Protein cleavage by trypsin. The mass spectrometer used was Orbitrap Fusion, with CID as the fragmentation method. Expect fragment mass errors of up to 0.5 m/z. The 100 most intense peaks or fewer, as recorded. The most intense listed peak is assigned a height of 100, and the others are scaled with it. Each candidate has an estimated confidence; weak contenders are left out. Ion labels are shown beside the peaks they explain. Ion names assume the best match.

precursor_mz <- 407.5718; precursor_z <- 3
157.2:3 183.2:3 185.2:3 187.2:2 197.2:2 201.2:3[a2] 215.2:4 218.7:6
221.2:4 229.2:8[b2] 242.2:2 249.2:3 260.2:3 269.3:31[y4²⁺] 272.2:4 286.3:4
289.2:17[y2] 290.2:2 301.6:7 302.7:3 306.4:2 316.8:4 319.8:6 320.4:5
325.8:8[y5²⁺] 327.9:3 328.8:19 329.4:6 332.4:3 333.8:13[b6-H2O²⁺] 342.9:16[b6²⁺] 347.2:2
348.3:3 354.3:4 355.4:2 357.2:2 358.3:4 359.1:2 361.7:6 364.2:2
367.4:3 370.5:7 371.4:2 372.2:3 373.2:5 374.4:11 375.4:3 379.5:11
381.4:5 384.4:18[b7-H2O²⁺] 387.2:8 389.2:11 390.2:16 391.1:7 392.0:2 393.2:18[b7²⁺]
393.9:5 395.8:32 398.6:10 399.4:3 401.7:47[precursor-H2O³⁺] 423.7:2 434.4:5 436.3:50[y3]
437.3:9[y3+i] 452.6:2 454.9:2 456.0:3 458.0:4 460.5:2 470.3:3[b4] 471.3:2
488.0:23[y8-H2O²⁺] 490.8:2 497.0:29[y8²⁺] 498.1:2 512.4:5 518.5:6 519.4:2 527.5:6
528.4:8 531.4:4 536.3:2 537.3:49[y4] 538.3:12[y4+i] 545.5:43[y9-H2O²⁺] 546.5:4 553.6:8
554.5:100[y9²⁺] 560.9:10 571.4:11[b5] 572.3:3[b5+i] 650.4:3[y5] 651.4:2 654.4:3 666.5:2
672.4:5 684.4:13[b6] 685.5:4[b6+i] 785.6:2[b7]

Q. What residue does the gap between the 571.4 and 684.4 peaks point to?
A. The separation is 113.0, consistent with leucine or isoleucine (L/I) at residue mass 113.1.

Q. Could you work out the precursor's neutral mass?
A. 1219.694 Da = 3 × (m/z − 1.00728).

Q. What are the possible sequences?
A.
1. IDKLTLTFNR [99%]

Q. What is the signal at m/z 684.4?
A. Assignment for m/z 684.4: b6, i.e. the first 6 residues (IDKLTL), charge 1+.

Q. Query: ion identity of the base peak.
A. The signal at m/z 554.5 is annotated y9²⁺: the last 9 residues (DKLTLTFNR), charge 2+.